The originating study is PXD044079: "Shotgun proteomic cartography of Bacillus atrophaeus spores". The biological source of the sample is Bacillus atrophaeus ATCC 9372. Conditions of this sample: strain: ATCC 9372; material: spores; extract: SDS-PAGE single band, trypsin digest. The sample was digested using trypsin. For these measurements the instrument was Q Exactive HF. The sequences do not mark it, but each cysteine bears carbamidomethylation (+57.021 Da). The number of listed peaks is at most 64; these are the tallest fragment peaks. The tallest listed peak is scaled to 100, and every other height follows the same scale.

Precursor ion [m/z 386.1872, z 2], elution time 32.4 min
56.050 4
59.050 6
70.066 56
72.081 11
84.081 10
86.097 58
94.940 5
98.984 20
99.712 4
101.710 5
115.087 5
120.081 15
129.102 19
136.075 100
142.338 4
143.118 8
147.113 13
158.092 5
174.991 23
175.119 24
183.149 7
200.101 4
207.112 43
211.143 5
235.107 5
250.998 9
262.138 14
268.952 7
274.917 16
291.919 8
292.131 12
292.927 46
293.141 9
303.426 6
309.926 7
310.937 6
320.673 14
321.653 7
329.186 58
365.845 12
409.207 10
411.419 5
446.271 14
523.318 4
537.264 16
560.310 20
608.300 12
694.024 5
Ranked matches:
- YAGAFDK, probability 0.99
Modifications: none; Calculated mass: 770.3599 Da; Precursor mass error: -0.1 ppm; Explained intensity: 35%; Protein: Lipoprotein (BATR1942_13620, A0ABN3ZDF2); Protein positions: 202-208; Protein's organism: Bacillus atrophaeus; Observed mass: 770.360 Da
Ions assigned: y1 (147.11); y2 (262.14); y3 (409.21); y5 (537.26); y6 (608.30); b2 (235.11); b3 (292.13); y1-H2O (129.10); a2 (207.11); internal-AGA (200.10); K-NH3 immonium (84.08); F immonium (120.08); Y immonium (136.08)